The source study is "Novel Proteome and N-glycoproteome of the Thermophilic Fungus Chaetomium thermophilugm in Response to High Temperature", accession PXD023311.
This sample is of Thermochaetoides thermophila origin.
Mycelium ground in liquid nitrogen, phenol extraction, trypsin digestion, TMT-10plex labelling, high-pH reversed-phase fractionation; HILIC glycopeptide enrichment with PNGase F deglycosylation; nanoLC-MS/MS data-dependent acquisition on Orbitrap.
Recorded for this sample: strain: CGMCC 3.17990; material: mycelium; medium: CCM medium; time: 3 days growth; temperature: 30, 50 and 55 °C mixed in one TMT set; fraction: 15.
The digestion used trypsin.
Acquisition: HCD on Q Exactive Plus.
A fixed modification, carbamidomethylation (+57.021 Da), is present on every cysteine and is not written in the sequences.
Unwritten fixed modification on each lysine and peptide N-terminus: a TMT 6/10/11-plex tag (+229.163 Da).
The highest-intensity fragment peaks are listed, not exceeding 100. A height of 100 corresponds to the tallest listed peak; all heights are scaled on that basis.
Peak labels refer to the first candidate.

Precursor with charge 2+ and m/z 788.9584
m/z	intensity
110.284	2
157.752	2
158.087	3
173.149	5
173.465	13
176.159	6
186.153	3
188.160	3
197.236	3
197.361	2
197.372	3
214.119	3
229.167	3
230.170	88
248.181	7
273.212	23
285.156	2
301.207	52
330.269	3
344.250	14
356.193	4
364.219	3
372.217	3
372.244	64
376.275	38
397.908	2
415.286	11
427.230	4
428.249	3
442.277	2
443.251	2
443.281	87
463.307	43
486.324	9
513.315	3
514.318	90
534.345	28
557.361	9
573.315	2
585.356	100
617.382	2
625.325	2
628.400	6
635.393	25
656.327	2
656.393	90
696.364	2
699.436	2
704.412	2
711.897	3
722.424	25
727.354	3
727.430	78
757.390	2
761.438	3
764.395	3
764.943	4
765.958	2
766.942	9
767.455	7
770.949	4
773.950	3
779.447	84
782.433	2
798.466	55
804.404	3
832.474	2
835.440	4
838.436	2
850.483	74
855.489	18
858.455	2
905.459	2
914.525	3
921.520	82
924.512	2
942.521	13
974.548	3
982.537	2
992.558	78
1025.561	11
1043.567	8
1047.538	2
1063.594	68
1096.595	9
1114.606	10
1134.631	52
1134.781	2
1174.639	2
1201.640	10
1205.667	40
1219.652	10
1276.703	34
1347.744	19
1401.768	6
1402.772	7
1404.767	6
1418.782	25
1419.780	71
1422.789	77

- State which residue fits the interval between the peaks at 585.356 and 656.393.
  The match is alanine (A): gap 71.037, residue mass 71.037.

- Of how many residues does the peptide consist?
  14 residues long.

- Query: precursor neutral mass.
  Using (m/z − 1.00728) × 2, the mass is 1575.902 Da.

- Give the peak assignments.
  internal AAA at 214.119, whole tag at 230.170, a1 at 273.212, internal AAAA at 285.156, b1 at 301.207, a2 at 344.250, b2 at 372.244, y1 at 376.275, a3 at 415.286, b3 at 443.281, y2 at 463.307, a4 at 486.324, b4 at 514.318, y3 at 534.345, a5 at 557.361, b5 at 585.356, y4-H2O at 617.382, a6 at 628.400, y4 at 635.393, b6 at 656.393, a7 at 699.436, y5-H2O at 704.412, y5 at 722.424, b7 at 727.430, y6-H2O at 761.438, y6 at 779.447, b8 at 798.466, y7-H2O at 832.474, y7 at 850.483, b9 at 855.489, a10 at 914.525, y8 at 921.520, b10-H2O at 924.512, b10 at 942.521, y9-H2O at 974.548, y9 at 992.558, b11-H2O at 1025.561, b11 at 1043.567, y10 at 1063.594, b12-H2O at 1096.595, b12 at 1114.606, y11 at 1134.631, b13 at 1201.640, y12 at 1205.667, y13 at 1276.703

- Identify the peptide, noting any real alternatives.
  1) AAAAAAAAGSTASK (99%)

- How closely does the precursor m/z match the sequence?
  theoretical_mz=788.9566; error=+2.3 ppm.

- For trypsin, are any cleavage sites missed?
  No, none.

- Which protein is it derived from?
  Dolichol phosphate-mannose biosynthesis regulatory protein (CTHT_0025220, G0S5X0, Chaetomium thermophilum), residues 131 to 144.

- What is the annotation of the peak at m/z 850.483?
  The ion observed at m/z 850.483 is y7. It represents the last 7 residues (AGSTASK), charge 1+.